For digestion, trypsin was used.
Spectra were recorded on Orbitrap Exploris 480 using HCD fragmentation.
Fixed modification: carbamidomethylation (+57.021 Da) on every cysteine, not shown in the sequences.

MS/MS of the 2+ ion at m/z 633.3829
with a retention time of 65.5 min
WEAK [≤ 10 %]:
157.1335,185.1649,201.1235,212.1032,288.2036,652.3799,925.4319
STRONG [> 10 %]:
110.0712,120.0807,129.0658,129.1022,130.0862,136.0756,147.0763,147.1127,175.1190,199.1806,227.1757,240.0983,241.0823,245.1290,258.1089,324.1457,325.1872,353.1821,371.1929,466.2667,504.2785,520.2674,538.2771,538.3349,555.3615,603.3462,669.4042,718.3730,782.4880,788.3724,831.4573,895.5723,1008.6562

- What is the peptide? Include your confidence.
  EQLLLNPGIIR
Match confidence: 0.99
Also possible: none close

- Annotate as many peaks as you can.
  782.4880: y7; 669.4042: y6; 555.3615: y5; 895.5723: y8; 1008.6562: y9; 353.1821: b3-H2O; 258.1089: b2; 240.0983: b2-H2O; 175.1190: y1; 371.1929: b3; 325.1872: int(LNP); 199.1806: int(LL-CO); 538.3349: y5-NH3; 227.1757: int(LL); 241.0823: b2-NH3; 466.2667: b4-H2O; 212.1032: int(NP); 288.2036: y2; 652.3799: y6-NH3

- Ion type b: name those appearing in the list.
  b2 and b3.

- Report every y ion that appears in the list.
  y1, y2, y5, y6, y7, y8 and y9.

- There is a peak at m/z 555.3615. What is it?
  The ion at m/z 555.3615 is y5, corresponding to the last 5 residues (PGIIR), charge 1+.

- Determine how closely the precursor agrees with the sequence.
  theoretical_mz=633.3824; error=+0.7 ppm.